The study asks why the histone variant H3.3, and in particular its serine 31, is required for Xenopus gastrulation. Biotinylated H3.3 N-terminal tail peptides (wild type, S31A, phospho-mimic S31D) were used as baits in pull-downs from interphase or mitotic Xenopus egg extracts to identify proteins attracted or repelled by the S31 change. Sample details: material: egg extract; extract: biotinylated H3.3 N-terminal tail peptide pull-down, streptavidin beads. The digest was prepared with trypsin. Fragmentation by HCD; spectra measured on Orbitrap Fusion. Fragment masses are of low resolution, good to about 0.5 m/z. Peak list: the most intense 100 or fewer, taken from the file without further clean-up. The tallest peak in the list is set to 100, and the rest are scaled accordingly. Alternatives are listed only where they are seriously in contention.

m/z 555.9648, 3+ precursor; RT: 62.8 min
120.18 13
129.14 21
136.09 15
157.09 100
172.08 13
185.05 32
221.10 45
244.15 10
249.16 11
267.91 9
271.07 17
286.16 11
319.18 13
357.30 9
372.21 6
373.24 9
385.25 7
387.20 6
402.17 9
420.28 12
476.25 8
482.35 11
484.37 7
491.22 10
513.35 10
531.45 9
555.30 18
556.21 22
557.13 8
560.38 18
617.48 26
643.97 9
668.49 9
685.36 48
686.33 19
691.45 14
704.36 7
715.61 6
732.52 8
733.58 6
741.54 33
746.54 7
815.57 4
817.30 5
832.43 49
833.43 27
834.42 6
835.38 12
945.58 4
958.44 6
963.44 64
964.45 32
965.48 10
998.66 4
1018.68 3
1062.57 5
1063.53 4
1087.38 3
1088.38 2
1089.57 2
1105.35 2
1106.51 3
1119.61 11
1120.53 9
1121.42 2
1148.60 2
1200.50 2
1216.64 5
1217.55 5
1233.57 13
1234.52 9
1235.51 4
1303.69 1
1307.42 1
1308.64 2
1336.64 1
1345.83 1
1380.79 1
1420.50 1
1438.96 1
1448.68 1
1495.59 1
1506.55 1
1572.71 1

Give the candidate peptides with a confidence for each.
ALTFNGVMFGDRPLK
Probability: 0.99

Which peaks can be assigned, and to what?
120.18 (imm(F)) | 129.14 (y1-H2O) | 157.09 (a2) | 185.05 (b2) | 286.16 (b3) | 357.30 (y3) | 482.35 (y8(2+) or b9-H2O(2+)) | 491.22 (b9(2+)) | 513.35 (y4) | 560.38 (y10(2+)) | 617.48 (y11(2+)) | 685.36 (y6) | 686.33 (y6 isotope) | 732.52 (y13-H2O(2+)) | 741.54 (y13(2+)) | 817.30 (b8-NH3) | 832.43 (y7) | 833.43 (y7 isotope) | 834.42 (b8) | 963.44 (y8) | 964.45 (y8 isotope) | 1062.57 (y9) | 1119.61 (y10) | 1120.53 (y10 isotope) | 1216.64 (y11-NH3) | 1233.57 (y11) | 1234.52 (y11 isotope)